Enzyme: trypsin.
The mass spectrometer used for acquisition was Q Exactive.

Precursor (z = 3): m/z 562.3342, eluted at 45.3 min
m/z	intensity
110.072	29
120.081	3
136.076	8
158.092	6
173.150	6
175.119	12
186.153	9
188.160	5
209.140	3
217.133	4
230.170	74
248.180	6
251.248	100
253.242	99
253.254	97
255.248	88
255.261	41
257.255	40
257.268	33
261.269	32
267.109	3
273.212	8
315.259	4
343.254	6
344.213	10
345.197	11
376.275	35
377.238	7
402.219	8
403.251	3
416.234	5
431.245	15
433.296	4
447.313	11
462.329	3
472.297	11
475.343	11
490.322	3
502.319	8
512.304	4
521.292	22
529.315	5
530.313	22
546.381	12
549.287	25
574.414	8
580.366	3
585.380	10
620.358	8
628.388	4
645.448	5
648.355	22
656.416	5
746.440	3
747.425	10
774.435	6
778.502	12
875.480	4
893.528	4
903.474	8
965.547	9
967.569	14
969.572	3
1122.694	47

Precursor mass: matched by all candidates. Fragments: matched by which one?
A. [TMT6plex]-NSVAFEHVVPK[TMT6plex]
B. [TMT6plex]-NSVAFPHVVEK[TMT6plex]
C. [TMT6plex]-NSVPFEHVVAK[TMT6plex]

C, that is, [TMT6plex]-NSVPFEHVVAK[TMT6plex].

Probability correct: 99%
Peak identities: 110.072 imm. H | 120.081 imm. F | 230.170 whole tag | 344.213 b1 | 376.275 y1 | 403.251 a2 | 431.245 b2 | 447.313 y2 | 502.319 a3 | 512.304 b3-H2O | 530.313 b3 | 546.381 y3 | 645.448 y4 | 746.440 a5 | 774.435 b5 | 875.480 a6 | 903.474 b6